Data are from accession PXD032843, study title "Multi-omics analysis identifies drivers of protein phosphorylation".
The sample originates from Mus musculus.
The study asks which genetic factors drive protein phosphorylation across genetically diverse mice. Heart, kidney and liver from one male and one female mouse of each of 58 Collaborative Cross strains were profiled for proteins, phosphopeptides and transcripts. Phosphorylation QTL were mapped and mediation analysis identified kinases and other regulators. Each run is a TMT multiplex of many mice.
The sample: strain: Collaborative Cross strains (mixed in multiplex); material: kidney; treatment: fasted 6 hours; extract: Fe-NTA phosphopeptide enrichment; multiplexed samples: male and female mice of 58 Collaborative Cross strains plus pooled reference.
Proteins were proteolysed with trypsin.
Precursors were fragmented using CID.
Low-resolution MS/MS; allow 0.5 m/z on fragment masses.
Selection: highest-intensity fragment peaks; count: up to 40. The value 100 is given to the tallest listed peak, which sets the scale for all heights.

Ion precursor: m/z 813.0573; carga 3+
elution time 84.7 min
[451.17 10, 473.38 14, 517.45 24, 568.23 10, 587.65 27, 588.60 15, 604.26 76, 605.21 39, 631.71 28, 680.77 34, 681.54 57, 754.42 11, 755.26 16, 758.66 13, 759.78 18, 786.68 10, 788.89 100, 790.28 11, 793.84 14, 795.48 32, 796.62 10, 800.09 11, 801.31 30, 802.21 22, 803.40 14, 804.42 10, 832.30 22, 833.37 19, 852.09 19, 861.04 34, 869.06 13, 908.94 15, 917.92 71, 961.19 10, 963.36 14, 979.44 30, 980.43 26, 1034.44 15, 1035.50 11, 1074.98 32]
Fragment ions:
- y5, 604.26
- y7 +DI, 832.30
- y8 +F, 979.44
- b8, 963.36
- b9 +A, 1034.44
- b10(2+) +T, 568.23
- b15(2+), 861.04
- b16(2+) +I, 917.92
- b17(2+) +S, 961.19
- b19(2+) +NL, 1074.98
- b12-H3PO4(2+), 631.71
- b14-H3PO4(2+), 754.42
- b12(2+) or b13-H3PO4(2+), 680.77
- y5 M+1, 605.21
- b9 M+1, 1035.50
Likeliest peptide: [+304.2071]-GTGGVDTAATGS[+79.9663]VFDISNLDR [moderate] / [+304.2071]-GTGGVDTAAT[+79.9663]GSVFDISNLDR [very low]
The site of the modification is ambiguous.